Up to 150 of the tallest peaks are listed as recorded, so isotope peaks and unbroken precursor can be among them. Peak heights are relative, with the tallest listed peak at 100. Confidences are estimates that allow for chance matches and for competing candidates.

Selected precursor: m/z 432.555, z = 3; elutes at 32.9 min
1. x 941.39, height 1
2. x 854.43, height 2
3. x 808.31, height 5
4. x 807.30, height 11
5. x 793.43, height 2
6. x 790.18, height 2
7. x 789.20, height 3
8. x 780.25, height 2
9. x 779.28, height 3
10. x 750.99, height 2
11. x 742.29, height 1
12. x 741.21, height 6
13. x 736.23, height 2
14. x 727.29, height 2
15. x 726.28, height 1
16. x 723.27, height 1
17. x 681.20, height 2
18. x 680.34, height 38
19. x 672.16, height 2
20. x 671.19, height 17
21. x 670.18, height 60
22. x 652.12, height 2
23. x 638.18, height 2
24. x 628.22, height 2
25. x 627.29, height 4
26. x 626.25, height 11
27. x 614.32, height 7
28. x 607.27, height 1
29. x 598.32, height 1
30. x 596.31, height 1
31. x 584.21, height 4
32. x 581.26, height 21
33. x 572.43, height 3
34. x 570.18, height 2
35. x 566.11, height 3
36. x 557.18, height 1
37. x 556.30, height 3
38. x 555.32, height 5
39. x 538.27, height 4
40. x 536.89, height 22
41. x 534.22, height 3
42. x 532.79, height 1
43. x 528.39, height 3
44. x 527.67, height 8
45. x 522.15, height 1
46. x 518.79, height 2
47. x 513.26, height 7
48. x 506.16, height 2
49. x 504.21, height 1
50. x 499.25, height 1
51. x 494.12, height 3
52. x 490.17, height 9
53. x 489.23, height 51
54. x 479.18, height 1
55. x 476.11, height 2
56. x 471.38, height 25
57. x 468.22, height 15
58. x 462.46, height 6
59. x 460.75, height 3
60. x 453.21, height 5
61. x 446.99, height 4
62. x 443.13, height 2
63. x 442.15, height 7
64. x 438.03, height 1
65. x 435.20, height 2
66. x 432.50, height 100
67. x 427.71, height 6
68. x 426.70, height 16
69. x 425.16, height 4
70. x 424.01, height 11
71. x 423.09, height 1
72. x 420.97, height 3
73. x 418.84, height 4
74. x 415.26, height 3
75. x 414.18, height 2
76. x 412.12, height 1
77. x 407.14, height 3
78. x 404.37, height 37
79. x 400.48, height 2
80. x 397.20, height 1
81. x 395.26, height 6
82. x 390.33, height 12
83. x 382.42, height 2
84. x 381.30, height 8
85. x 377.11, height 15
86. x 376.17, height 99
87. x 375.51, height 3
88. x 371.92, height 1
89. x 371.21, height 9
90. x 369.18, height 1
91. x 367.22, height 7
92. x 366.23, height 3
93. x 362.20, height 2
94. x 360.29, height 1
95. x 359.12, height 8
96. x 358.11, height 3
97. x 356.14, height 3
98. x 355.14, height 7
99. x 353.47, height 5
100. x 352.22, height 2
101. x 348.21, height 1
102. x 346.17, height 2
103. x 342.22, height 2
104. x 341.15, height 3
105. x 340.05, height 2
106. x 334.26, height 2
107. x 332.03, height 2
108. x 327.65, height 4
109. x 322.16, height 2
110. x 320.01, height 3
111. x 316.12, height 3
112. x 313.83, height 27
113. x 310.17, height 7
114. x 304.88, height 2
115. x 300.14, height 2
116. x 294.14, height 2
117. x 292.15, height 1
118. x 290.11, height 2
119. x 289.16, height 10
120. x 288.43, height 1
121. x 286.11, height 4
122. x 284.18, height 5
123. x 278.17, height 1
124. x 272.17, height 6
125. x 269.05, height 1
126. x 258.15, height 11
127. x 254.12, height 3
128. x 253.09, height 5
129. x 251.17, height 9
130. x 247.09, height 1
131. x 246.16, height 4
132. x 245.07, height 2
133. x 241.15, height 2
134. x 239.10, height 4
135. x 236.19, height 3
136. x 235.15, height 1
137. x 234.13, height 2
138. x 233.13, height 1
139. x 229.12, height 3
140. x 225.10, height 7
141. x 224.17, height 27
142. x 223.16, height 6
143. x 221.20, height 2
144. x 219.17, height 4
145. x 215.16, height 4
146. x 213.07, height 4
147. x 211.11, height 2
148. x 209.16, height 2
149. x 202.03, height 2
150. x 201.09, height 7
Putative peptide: QLMS(-h2o)LDHISGGR (85%)
Mods: dehydration on S4
Elemental formula: C54H90N18O17S
Bond coverage: 8 of 11
Species: Bacillus subtilis
Measured neutral mass: 1294.643 Da
Annotated peaks: 224.17 = b2-18; 289.16 = y3; 313.83 = y6^2; 355.14 = b3-18; 358.11 = y4-18; 359.12 = y4-17; 360.29 = y4-17 iso1; 371.21 = y7^2; 376.17 = y4; 377.11 = y4 iso1; 404.37 = b7^2; 426.70 = prec-18^3; 442.15 = b4; 443.13 = b4 iso1; 489.23 = y5; 490.17 = y5 iso1; 527.67 = y10^2; 555.32 = b5; 556.30 = b5 iso1; 584.21 = y11^2; 626.25 = y6; 627.29 = y6 iso1; 670.18 = b6; 671.19 = b6 iso1; 741.21 = y7; 742.29 = y7 iso1; 807.30 = b7; 808.31 = b7 iso1

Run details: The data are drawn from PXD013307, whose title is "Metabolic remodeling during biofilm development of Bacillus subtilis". The analysed material came from Bacillus subtilis subsp. subtilis NCIB 3610 = ATCC 6051 = DSM 10. Conditions of this sample: strain: NCIB 3610; material: pellicle biofilm cells; time: 32 h. The digestion used trypsin. Ion dissociation was performed by HCD. Expect fragment mass errors of up to 0.5 m/z.